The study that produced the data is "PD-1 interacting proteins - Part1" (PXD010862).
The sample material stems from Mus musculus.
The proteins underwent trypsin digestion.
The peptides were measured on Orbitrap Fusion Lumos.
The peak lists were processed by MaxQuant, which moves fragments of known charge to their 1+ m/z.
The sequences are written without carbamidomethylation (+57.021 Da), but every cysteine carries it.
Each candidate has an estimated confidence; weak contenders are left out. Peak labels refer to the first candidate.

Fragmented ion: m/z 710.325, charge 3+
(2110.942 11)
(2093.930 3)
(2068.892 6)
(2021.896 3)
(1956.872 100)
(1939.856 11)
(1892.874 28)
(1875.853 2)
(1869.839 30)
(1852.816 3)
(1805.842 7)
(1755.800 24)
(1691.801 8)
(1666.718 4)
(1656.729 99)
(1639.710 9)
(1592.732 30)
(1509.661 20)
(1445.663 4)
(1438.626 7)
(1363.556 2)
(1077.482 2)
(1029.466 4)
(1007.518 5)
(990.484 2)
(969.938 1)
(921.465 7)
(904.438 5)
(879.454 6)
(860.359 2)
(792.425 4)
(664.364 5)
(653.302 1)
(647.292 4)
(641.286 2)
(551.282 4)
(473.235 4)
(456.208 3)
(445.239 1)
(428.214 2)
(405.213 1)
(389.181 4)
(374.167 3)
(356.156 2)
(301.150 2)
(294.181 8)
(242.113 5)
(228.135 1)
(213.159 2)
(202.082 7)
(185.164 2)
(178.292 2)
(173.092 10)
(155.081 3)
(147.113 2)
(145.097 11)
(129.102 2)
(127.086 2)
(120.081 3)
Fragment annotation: 147.113 -> y1 +K, 294.181 -> y2 +F, 551.282 -> y4 +QE, 664.364 -> y5 +I, 792.425 -> y6 +Q, 879.454 -> y7 +S, 1007.518 -> y8 +Q, 1438.626 -> y11 +M(+15.99)FD(+21.98), 1509.661 -> y12 +A, 1656.729 -> y13 +F, 1755.800 -> y14 +V, 1869.839 -> y15 +N, 1956.872 -> y16 +S, 1029.466 -> y17(2+) +T, 173.092 -> b2 +AT, 374.167 -> b4 +SN, 473.235 -> b5 +V, 129.102 -> y1-H2O, 405.213 -> y3-H2O, 990.484 -> y8-NH3, 1445.663 -> y12-CH4SO, 1592.732 -> y13-CH4SO, 1639.710 -> y13-NH3, 1691.801 -> y14-CH4SO, 1805.842 -> y15-CH4SO, 1852.816 -> y15-NH3, 1892.874 -> y16-CH4SO, 1939.856 -> y16-NH3, 969.938 -> y16-H2O(2+), 155.081 -> b2-H2O, 242.113 -> b3-H2O, 356.156 -> b4-H2O, 456.208 -> b5-NH3, 145.097 -> a2, 445.239 -> a5, 202.082 -> internal-SN, 301.150 -> internal-SNV, 120.081 -> imm F
Top hit: ATSNVFAM(+15.99)FDQSQIQEFK with a sodium ion in place of a proton (+21.982 Da); the site is not settled
How sure: strong
Alternative assignments: none